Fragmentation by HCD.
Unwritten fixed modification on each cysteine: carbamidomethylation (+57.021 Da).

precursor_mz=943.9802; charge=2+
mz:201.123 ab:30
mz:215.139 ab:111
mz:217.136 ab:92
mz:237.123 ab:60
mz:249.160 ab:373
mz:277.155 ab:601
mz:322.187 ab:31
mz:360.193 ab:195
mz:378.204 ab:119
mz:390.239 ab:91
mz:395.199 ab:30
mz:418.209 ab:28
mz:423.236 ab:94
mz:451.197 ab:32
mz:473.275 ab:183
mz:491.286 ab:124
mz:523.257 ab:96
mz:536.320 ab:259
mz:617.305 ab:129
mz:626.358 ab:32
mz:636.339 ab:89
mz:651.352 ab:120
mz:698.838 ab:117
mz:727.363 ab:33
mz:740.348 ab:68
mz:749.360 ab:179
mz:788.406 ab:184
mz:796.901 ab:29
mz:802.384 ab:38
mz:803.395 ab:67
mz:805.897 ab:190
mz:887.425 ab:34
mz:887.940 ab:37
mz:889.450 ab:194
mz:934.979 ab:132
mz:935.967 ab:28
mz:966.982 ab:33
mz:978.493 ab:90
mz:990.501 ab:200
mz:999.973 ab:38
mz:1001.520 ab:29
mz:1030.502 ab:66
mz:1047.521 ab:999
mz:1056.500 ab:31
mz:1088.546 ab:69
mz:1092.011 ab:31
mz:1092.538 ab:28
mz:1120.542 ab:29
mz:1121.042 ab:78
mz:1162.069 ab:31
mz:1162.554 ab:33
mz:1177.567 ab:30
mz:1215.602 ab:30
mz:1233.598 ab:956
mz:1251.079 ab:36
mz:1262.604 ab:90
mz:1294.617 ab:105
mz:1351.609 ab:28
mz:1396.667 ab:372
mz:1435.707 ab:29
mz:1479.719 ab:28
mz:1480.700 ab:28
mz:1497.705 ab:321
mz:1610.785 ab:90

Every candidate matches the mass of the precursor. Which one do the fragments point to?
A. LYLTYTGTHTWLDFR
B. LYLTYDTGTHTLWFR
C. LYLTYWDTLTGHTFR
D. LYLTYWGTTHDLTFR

D, that is, LYLTYWGTTHDLTFR.

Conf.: confident, 99%
Annotation:
322.187: y2
423.236: y3
536.320: y4
651.352: y5
788.406: y6
889.450: y7
990.501: y8
1047.521: y9
1233.598: y10
617.305: y10²⁺
1396.667: y11
698.838: y11²⁺
1497.705: y12
749.360: y12²⁺
1610.785: y13
805.897: y13²⁺
887.425: y14²⁺
277.155: b2
390.239: b3
491.286: b4
1030.502: y9-NH3
1215.602: y10-H2O
1480.700: y12-NH3
740.348: y12-H2O²⁺
796.901: y13-H2O²⁺
473.275: b4-H2O
636.339: b5-H2O
249.160: a2
934.979: precursor-H2O²⁺
215.139: int. LT
360.193: int. YLT-H2O
378.204: int. YLT
451.197: int. TYW